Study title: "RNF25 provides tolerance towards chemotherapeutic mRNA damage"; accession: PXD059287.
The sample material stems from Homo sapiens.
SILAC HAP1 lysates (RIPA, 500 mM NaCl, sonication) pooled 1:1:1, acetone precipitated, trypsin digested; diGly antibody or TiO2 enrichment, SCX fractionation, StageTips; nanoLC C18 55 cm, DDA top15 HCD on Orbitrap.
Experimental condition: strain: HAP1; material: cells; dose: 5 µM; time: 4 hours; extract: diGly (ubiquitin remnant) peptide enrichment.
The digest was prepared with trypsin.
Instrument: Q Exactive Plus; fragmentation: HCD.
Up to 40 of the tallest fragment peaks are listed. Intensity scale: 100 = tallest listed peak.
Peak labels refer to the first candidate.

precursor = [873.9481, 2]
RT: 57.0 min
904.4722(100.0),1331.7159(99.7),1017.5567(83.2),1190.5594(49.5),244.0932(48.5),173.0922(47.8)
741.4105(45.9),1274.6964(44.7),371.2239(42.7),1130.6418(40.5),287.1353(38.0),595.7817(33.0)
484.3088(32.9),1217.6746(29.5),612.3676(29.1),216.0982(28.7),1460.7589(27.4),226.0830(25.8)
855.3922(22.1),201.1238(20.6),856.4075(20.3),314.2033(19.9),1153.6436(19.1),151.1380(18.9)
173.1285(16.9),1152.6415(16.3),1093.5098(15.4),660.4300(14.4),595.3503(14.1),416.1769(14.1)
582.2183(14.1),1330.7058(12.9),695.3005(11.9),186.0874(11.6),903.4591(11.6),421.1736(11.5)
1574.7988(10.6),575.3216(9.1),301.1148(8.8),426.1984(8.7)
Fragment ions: 151.14 y1, 173.09 b2, 173.13 int SL-CO, 186.09 int AN, 201.12 int SL, 216.10 int NE-CO, 226.08 int NE-H2O, 244.09 int NE, 287.14 b3, 301.11 int NEG, 314.20 y2, 371.22 y3, 416.18 b4, 421.17 int YEQ, 484.31 y4, 612.37 y5, 741.41 y6, 904.47 y7, 1017.56 y8, 1130.64 y9, 1217.67 y10, 1274.70 y11, 1331.72 y12, 1460.76 y13, 1574.80 y14
Candidate: TANEGGSLLYEQLGYK(+4) [99%]
Calculated monoisotopic mass: 1745.8774 Da; Precursor error: +2.4 ppm; Bonds covered: 14 of 15; Protein match: Sodium-coupled neutral amino acid symporter 2 (SLC38A2, Q96QD8); Taxon: Homo sapiens; Observed mass: 1745.882 Da